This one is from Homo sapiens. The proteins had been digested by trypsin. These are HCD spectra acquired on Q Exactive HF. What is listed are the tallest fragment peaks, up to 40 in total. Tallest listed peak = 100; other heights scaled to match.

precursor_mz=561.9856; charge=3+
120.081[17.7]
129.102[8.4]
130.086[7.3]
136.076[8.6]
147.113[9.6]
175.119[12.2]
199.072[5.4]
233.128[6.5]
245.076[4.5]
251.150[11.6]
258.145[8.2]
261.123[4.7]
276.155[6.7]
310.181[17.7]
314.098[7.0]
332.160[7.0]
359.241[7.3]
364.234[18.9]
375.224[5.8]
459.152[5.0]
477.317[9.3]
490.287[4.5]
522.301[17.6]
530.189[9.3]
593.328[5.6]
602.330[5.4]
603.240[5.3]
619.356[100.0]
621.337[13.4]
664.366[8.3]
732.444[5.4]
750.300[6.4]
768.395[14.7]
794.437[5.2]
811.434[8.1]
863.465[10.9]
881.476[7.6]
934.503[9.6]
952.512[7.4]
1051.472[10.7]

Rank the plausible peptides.
* IHLISTQ[Deamidated]SAIPYALR	fairly confident, 95%

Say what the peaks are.
175.119 -> y1, 359.241 -> y3, 522.301 -> y4, 619.356 -> y5, 310.181 -> y5^2, 732.444 -> y6, 251.150 -> b2, 364.234 -> b3, 477.317 -> b4, 794.437 -> b7, 881.476 -> b8, 952.512 -> b9, 602.330 -> y5-NH3, 863.465 -> b8-H2O, 934.503 -> b9-H2O, 233.128 -> internal PY-CO, 261.123 -> internal PY, 332.160 -> internal PYA, 136.076 -> immonium Y

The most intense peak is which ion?
m/z 619.356 is identified as y5, representing the last 5 residues (PYALR), charge 1+.

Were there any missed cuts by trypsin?
Zero missed sites.

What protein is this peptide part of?
Fibrinogen gamma chain (FGG, P02679), residues 259 to 273.